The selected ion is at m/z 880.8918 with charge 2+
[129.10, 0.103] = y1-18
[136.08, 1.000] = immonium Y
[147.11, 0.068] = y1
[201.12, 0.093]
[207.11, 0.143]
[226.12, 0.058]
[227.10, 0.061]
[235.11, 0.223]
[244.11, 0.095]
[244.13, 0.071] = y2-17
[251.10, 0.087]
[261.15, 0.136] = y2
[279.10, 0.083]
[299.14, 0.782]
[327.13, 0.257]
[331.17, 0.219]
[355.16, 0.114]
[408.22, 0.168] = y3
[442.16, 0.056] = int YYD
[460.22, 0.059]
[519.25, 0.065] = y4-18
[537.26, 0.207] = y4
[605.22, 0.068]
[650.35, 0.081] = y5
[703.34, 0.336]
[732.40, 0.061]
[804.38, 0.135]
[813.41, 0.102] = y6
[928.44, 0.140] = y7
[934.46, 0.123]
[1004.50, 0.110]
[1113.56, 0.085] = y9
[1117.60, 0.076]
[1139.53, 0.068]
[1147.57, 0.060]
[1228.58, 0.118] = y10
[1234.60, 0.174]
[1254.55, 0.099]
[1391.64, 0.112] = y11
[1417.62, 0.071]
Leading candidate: (+43.01)-YYYDGKDYIEFNK
Certainty: 0.50
Next best: YYYDGK(+43.01)DYIEFNK (0.35)
The site of the modification is ambiguous.
Observed mass: 1759.769 Da

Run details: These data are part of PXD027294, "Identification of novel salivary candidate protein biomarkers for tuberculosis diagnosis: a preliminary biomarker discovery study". The origin of the sample is Homo sapiens. Experimental condition: material: saliva. The proteins underwent trypsin digestion. Instrument: Q Exactive, HCD.